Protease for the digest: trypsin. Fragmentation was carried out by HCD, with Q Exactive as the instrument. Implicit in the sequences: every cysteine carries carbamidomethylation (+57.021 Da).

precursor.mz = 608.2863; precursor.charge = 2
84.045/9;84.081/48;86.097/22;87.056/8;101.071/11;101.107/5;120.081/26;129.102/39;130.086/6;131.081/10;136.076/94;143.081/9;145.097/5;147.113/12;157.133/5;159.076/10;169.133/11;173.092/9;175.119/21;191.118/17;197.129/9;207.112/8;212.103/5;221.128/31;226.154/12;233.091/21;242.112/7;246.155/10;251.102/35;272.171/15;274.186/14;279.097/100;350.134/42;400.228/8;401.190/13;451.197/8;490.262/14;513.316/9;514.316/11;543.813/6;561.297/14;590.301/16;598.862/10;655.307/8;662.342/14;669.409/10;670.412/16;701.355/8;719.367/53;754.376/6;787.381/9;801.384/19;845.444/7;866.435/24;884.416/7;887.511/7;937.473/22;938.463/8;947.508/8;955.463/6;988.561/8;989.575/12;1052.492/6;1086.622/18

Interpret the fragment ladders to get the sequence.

With m/z 608.2863 and charge 2+, the precursor has a neutral mass of 1214.558 Da.

y series | from C-terminus | start H2O + H+ (19.018):
y1 147.113: +128.095 = K
y? 490.262: +343.149 = unidentified residues
y? 561.297: +71.035 = A
y? 662.342: +101.045 = T
y? 719.367: +57.025 = G
y? 866.435: +147.068 = F
y? 937.473: +71.038 = A
y? 1052.492: +115.019 = D
From: last y ion; to: whole peptide (MH+); difference: 163.07 = Y

b series from the N-terminal end, starting value H+ (1.007):
b2 279.097: +278.090 = a gap, perhaps D + Y, or F + M, or M + M(+15.99)
b3 350.134: +71.037 = A

These singly charged ions give only part of the sequence: YDAFGTA[343.149]K.

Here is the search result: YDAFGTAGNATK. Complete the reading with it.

- GNAT: calculated 343.149, observed 343.149
Its calculated mass is 1214.557 Da, and the precursor gives 1214.558.

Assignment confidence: very strong, 99%
Peak identities: 84.081 K-NH3 immonium; 87.056 N immonium; 101.107 K immonium; 120.081 F immonium; 129.102 y1-H2O; 130.086 y1-NH3; 131.081 internal GT-CO; 136.076 Y immonium; 145.097 internal TA-CO; 147.113 y1; 159.076 internal GT; 173.092 internal TA; 251.102 a2; 279.097 b2; 350.134 b3; 490.262 y5; 561.297 y6; 662.342 y7; 701.355 y8-H2O; 719.367 y8; 866.435 y9; 937.473 y10; 1052.492 y11